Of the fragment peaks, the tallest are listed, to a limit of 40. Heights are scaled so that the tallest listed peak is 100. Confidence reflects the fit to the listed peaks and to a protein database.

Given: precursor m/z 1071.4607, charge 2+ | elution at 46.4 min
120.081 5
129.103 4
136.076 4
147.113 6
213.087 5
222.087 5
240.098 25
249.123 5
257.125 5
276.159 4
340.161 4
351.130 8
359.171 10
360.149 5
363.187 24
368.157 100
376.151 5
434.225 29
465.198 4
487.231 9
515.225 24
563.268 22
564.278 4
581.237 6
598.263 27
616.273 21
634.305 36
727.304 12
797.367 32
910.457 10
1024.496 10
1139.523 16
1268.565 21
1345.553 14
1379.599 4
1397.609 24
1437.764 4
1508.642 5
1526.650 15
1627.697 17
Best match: (pyro)-QQQFTEEEDNLYAEASEK
Certainty: near certain
Mods: cyclisation to pyroglutamate on the N-terminus
Chemical formula: C91H132N22O38
Precursor error: -0.2 ppm
Protein match: Centrosome-associated protein 350 (CEP350, Q5VT06)
Organism: Homo sapiens
Observed mass: 2140.907 Da
Fragment ions: 147.113 = y1 +K; 276.159 = y2 +E; 363.187 = y3 +S; 434.225 = y4 +A; 563.268 = y5 +E; 634.305 = y6 +A; 797.367 = y7 +Y; 910.457 = y8 +L; 1024.496 = y9 +N; 1139.523 = y10 +D; 1268.565 = y11 +E; 1397.609 = y12 +E; 1526.650 = y13 +E; 1627.697 = y14 +T; 240.098 = b2 +(pyro)-QQ; 368.157 = b3 +Q; 515.225 = b4 +F; 616.273 = b5 +T; 1345.553 = b11; 129.103 = y1-H2O; 1379.599 = y12-H2O; 222.087 = b2-H2O; 351.130 = b3-NH3; 598.263 = b5-H2O; 727.304 = b6-H2O; 340.161 = a3; 487.231 = a4; 249.123 = FT internal; 257.125 = QQ internal; 120.081 = imm F; 136.076 = imm Y

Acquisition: Species of origin: Homo sapiens. Digestion was done with trypsin. Fragmentation type: HCD.